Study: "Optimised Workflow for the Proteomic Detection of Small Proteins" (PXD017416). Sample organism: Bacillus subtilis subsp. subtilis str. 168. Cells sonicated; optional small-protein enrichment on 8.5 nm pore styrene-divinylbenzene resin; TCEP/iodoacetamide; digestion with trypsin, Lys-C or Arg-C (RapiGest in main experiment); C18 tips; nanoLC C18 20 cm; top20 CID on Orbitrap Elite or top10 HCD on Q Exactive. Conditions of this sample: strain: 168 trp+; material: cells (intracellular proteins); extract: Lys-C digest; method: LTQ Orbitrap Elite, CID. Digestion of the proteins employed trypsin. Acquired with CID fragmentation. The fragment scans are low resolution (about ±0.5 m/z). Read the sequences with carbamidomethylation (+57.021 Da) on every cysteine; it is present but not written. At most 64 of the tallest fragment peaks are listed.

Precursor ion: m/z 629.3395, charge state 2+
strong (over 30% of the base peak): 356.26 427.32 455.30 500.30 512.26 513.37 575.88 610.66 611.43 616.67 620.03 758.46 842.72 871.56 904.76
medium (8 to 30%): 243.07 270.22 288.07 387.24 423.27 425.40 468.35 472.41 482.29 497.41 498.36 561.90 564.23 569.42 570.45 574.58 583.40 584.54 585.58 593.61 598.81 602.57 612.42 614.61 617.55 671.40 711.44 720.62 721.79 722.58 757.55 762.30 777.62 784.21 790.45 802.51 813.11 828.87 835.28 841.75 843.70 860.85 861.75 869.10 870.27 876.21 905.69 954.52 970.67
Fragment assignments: b3-H2O (270.22), b3 (288.07), b4 (387.24), y3 (423.27), b5-H2O (482.29), b5 (500.30), b6-H2O (569.42), y4 (570.45), y5 (671.40), y6 (758.46), y7 (871.56), y8 (970.67)
Suggested sequence: ASEVLSTFLYK
ID confidence: confident
Next best: nothing close
Modifications: none
Chemical formula: C59H92N12O18
Monoisotopic mass: 1256.6653 Da
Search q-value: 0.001
Protein: Probable ABC transporter permease protein YurN (yurN, O32155)
Neutral mass: 1256.664 Da